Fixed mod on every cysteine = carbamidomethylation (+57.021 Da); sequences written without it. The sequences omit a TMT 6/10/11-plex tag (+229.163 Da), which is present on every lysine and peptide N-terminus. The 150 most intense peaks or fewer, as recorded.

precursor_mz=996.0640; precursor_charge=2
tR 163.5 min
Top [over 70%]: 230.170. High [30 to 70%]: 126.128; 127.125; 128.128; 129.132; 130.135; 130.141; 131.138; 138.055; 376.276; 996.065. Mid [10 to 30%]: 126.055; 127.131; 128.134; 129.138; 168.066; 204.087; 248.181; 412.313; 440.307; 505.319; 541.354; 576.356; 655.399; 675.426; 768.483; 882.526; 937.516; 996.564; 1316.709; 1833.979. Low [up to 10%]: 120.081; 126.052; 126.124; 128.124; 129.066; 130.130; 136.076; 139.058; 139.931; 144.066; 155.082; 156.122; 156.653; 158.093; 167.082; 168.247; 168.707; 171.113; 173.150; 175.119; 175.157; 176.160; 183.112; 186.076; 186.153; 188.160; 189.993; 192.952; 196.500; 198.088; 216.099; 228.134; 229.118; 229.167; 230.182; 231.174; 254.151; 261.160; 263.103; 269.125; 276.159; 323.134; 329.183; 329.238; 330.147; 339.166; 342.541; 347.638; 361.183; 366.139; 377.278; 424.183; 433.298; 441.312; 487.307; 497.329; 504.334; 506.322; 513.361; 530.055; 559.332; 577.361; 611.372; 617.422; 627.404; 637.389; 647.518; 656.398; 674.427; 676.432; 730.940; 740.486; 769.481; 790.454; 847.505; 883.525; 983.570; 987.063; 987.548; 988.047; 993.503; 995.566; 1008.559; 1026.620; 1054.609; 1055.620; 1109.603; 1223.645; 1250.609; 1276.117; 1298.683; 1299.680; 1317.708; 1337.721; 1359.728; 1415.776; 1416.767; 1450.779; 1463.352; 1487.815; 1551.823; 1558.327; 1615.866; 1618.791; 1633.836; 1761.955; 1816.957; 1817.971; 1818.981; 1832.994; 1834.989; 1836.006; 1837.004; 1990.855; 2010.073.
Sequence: PLTNLNTAFDVAEK
Chance of being right: 99%
Explained intensity: 73%
Backbone bonds with an ion: 12 of 13
From protein: Alpha-actinin-1 (ACTN1, P12814)
Residues: 201-214
Protein's organism: Homo sapiens
Neutral mass: 1990.113 Da
Cleavage: one end was not made by the enzyme
Peak labels:
* 376.276 = y_1
* 505.319 = y_2
* 576.356 = y_3
* 675.426 = y_4
* 790.454 = y_5
* 937.516 = y_6
* 1008.559 = y_7
* 1109.603 = y_8
* 1223.645 = y_9
* 1450.779 = y_11
* 1551.823 = y_12
* 440.307 = b_2
* 541.354 = b_3
* 655.399 = b_4
* 768.483 = b_5
* 882.526 = b_6
* 983.570 = b_7
* 1054.609 = b_8
* 1316.709 = b_10
* 1415.776 = b_11
* 1615.866 = b_13
* 487.307 = y_2-H2O
* 559.332 = y_3-NH3
* 637.389 = b_4-H2O
* 1298.683 = b_10-H2O
* 1299.680 = b_10-NH3
* 412.313 = a_2
* 513.361 = a_3
* 627.404 = a_4
* 740.486 = a_5
* 1026.620 = a_8
* 987.063 = precursor-H2O 2+
* 987.548 = precursor-NH3 2+
* 996.065 = precursor 2+
* 171.113 = internal VA
* 198.088 = internal TN-H2O
* 216.099 = internal TN
* 228.134 = internal NL
* 263.103 = internal FD
* 329.183 = internal LTN
* 120.081 = Imm-F
* 230.170 = tag ion
* 126.124 = reporter ion
* 126.128 = reporter ion
* 127.125 = reporter ion
* 127.131 = reporter ion
* 128.124 = reporter ion
* 128.128 = reporter ion
* 128.134 = reporter ion
* 129.132 = reporter ion
* 129.138 = reporter ion
* 130.130 = reporter ion
* 130.135 = reporter ion
* 130.141 = reporter ion
* 131.138 = reporter ion
* 231.174 = tag ion isotope
* 377.278 = y_1 isotope
* 441.312 = b_2 isotope
* 506.322 = y_2 isotope
* 577.361 = y_3 isotope
* 656.398 = b_4 isotope
* 676.432 = y_4 isotope
* 769.481 = b_5 isotope
* 883.525 = b_6 isotope
* 988.047 = precursor-NH3 2+ isotope
* 996.564 = precursor 2+ isotope
* 1055.620 = b_8 isotope
* 1317.708 = b_10 isotope
* 1416.767 = b_11 isotope

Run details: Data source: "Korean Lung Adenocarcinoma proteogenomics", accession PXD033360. In terms of species, the sample is from Homo sapiens. Sample conditions: material: lung tissue; clinical group: never-smoker lung adenocarcinoma without EGFR or ALK alteration; extract: tryptic peptides, high-pH reversed-phase fraction, global proteome; fraction: 9. Digestion was done with trypsin. These are HCD spectra acquired on Q Exactive.